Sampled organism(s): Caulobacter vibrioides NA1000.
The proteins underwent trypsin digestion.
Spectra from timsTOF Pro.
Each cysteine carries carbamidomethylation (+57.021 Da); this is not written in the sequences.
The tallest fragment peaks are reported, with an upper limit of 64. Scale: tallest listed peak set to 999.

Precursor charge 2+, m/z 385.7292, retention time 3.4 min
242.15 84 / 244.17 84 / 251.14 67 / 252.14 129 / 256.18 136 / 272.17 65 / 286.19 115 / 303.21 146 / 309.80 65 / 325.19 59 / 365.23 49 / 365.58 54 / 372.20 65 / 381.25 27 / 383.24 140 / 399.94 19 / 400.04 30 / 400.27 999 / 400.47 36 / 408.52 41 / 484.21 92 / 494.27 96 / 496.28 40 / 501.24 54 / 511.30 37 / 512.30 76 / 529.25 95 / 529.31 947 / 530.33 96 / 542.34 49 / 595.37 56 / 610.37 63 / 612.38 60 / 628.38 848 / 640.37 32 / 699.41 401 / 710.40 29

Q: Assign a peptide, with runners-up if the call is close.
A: AAVEPKR - almost certain, 99%

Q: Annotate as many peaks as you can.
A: 242.15 = b3 | 286.19 = y2-NH3 | 303.21 = y2 | 383.24 = y3-NH3 | 400.27 = y3 | 511.30 = y4-H2O | 529.31 = y4 | 610.37 = y5-H2O | 628.38 = y5 | 699.41 = y6

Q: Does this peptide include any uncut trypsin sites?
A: After K6; 1 in total.

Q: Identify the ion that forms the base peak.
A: The peak at m/z 400.27 is assigned to y3, which represents the last 3 residues (PKR), charge 1+.

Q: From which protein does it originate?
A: Large ribosomal subunit protein uL3 (rplC, Q9A8V3), residues 77 to 83.

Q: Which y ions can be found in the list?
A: y2, y3, y4, y5 and y6.